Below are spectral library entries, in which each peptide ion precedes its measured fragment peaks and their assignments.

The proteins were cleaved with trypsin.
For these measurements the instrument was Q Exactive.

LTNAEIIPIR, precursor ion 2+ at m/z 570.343
• 102.055 = 500 [imm E]
• 120.081 = 3079
• 125.108 = 437
• 129.103 = 2219
• 141.066 = 619
• 142.123 = 2310
• 152.107 = 899
• 158.092 = 2002 [y1-NH3]
• 169.134 = 379
• 175.086 = 380
• 175.119 = 5200 [y1]
• 183.149 = 2539 [int(IP-CO)]
• 187.144 = 4004 [a2]
• 197.129 = 1149 [b2-H2O]
• 198.087 = 336 [int(TN-H2O)]
• 199.072 = 317
• 201.087 = 394 [int(AE)]
• 209.092 = 618
• 211.144 = 1974 [int(IP)]
• 215.139 = 1824 [b2]
• 216.098 = 2299 [int(TN)]
• 223.127 = 356
• 226.118 = 573
• 235.108 = 5864
• 242.114 = 283
• 245.093 = 364
• 263.103 = 2275
• 287.135 = 1107 [int(TNA)]
• 311.171 = 1392 [b3-H2O]
• 314.136 = 345
• 314.169 = 307 [int(AEI)]
• 315.130 = 2147 [int(NAE)]
• 332.124 = 4780
• 350.133 = 851
• 368.229 = 4128 [y3-NH3]
• 371.155 = 2783
• 377.194 = 873
• 385.256 = 6714 [y3]
• 399.151 = 574
• 400.220 = 400 [b4]
• 416.177 = 461 [int(TNAE)]
• 445.175 = 291
• 498.340 = 5293 [y4]
• 506.236 = 326
• 593.273 = 991
• 611.425 = 10000 [y5]
• 673.299 = 433
• 683.372 = 806
• 690.324 = 9009
• 722.449 = 529
• 740.467 = 8486 [y6]
• 789.395 = 432
• 797.449 = 450
• 811.502 = 5757 [y7]
• 821.478 = 421
• 876.420 = 1709
• 893.505 = 442
• 894.507 = 2006
• 908.515 = 1554 [y8-NH3]
• 925.548 = 7637 [y8]
• 1009.558 = 421
• 1026.589 = 2275 [y9]
• 1037.554 = 388
• 1169.605 = 419
Match confidence: 99%